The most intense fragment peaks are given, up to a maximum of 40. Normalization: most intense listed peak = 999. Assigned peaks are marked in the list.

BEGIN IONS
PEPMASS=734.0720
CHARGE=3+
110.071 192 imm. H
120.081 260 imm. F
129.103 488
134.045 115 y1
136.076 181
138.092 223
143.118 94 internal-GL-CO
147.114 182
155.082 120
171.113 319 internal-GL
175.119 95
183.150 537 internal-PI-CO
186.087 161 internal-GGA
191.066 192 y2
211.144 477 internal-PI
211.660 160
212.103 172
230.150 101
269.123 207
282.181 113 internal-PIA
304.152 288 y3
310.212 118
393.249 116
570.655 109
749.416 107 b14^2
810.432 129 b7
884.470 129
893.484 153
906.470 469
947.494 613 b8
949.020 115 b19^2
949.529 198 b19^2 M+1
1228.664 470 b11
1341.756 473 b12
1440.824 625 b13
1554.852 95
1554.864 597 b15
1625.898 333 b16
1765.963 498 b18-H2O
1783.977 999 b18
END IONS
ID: RFQLAGHHPIALVGGATGLIGD
Confidence in the match: 0.99
Also possible: none in contention
Monoisotopic mass: 2199.1913 Da; Matched intensity: 72%; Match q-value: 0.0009; Taxon: Bacillus subtilis; Observed mass: 2199.194 Da; Order taken from the database: R1-H7, P9-A11, T17-G18

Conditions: Taxonomy: Bacillus subtilis subsp. subtilis str. 168. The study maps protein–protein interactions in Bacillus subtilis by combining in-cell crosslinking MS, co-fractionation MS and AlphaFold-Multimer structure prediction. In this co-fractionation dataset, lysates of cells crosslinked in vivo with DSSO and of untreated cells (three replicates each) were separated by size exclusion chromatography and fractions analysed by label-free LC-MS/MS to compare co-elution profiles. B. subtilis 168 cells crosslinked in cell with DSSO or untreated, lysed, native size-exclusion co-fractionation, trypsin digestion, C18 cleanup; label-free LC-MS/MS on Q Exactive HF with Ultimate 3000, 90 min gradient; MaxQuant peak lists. Conditions of this sample: strain: 168. Proteins were proteolysed with trypsin.